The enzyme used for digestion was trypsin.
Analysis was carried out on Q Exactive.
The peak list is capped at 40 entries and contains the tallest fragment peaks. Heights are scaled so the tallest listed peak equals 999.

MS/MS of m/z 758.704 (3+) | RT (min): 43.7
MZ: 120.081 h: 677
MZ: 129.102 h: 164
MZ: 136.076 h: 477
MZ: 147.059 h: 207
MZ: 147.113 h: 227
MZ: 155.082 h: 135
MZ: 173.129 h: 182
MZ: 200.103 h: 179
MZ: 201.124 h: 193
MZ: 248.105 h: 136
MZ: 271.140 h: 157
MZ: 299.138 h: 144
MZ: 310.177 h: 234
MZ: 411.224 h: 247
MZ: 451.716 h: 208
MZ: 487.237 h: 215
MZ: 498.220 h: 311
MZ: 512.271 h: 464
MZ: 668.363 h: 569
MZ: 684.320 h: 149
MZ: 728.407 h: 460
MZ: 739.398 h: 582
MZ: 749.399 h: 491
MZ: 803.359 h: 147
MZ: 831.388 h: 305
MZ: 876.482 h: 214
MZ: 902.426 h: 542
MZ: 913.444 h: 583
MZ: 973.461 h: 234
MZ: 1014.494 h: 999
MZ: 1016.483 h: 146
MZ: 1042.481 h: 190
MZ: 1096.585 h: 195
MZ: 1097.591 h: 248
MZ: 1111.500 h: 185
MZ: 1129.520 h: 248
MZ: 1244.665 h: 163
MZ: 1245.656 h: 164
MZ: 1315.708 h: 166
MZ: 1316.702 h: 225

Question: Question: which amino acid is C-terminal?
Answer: Lysine (K).

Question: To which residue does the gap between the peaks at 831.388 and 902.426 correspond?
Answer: The residue mass of alanine (A) is 71.037, which matches the gap of 71.038.

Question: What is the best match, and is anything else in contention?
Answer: VPDGLDSFAASSITC[Propionamide]AGVTTYK (98%)

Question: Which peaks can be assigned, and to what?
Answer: Imm-F (120.08), y1-H2O (129.10), Imm-Y (136.08), y1 (147.11), int. SI-CO (173.13), int. SI (201.12), y2 (310.18), y3 (411.22), int. PDGLD (498.22), y4 (512.27), y6 (668.36), b7 (684.32), y7 (739.40), b8 (831.39), b9 (902.43), y8 (913.44), b10 (973.46), y9 (1014.49), b11-H2O (1042.48), b12-H2O (1129.52)

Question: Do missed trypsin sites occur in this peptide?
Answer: None present.

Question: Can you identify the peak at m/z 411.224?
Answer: m/z: 411.224 | Ion: y3 | Description: the last 3 residues (TYK), charge 1+